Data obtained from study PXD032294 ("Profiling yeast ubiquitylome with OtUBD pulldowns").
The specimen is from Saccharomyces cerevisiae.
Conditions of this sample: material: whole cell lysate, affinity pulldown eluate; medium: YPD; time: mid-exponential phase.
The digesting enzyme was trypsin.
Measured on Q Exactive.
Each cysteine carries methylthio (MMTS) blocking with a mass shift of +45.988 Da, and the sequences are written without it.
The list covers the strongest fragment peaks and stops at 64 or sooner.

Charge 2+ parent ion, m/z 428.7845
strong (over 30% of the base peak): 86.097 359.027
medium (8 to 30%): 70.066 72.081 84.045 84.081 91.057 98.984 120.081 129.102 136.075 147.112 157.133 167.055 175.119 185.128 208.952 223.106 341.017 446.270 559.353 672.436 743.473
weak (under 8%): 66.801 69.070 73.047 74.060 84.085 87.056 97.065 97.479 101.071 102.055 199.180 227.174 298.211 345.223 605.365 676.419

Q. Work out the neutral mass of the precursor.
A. Result 855.554 Da; calc: (m/z − 1.00728) × 2.

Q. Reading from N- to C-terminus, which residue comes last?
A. R (arginine).

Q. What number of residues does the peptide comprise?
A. 8 residues long.

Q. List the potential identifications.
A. IAIITGIR - firm, 99%

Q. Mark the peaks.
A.
74.060: immonium T
86.097: immonium L/I
157.133: a2
175.119: y1
185.128: b2
199.180: internal-II-CO
227.174: internal-II
298.211: b3
345.223: y3
446.270: y4
559.353: y5
672.436: y6
743.473: y7

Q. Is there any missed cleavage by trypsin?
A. No.

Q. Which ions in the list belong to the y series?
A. y1, y3, y4, y5, y6 and y7.

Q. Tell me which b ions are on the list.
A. b2 and b3.